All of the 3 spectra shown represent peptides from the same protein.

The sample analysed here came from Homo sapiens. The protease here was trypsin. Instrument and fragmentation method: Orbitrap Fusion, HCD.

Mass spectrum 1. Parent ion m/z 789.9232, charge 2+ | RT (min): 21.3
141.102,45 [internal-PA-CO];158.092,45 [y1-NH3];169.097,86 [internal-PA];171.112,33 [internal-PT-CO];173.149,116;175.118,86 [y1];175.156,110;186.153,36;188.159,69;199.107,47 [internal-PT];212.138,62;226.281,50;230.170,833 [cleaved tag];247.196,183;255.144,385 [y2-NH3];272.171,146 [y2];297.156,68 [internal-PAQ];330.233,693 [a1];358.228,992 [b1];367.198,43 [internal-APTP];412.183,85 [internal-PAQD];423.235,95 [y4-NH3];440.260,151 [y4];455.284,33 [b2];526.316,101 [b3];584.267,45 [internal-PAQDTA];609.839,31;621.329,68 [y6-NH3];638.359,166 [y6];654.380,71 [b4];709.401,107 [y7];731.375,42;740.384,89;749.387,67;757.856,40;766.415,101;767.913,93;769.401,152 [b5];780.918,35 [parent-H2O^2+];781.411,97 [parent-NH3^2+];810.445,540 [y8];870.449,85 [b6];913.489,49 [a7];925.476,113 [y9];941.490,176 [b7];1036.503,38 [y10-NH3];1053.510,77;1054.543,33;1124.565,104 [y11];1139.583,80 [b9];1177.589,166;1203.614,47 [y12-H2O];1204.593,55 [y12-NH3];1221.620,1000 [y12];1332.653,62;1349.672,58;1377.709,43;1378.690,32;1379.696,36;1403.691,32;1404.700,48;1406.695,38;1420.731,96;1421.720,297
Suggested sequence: [TMT6plex]-QPAQDTAPTPAPR (prob. 0.99)

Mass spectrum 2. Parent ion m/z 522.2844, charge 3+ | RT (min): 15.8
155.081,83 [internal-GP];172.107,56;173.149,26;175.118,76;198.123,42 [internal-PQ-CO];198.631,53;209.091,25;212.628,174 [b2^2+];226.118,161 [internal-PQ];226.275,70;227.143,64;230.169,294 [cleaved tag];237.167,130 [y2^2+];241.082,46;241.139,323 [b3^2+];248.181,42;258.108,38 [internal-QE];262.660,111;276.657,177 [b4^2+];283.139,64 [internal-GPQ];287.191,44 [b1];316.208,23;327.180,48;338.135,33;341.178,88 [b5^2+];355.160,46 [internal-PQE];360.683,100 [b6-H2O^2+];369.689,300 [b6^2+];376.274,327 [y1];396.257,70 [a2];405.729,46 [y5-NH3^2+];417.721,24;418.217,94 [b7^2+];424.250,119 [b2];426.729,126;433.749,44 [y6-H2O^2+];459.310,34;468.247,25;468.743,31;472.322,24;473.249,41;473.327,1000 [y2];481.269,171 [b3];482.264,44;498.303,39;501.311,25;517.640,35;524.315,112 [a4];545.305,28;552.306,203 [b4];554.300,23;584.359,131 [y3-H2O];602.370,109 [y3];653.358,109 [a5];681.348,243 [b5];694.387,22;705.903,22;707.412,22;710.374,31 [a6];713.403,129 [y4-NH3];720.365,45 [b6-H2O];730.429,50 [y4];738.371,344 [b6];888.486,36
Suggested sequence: [TMT6plex]-GHGAEGPQEPK[TMT6plex] (prob. 0.90)

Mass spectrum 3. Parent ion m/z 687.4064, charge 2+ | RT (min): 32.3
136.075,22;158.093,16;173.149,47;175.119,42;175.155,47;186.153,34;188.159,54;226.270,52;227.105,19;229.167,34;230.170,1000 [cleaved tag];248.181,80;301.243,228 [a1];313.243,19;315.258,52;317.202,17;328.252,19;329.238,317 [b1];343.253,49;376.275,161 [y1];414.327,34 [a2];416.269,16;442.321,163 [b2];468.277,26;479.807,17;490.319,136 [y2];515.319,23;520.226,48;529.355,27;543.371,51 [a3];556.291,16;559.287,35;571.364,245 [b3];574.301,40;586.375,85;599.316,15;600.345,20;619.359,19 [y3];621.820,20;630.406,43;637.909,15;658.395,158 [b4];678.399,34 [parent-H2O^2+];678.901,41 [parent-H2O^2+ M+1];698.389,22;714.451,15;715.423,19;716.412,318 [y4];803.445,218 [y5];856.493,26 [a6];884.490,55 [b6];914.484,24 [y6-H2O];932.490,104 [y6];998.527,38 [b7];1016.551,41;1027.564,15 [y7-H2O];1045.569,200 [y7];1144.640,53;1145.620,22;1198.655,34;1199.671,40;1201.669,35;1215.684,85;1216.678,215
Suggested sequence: [TMT6plex]-VLESPENK[TMT6plex] (prob. 0.99)

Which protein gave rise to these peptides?
EH domain-binding protein 1-like protein 1 (EHBP1L1, Q8N3D4).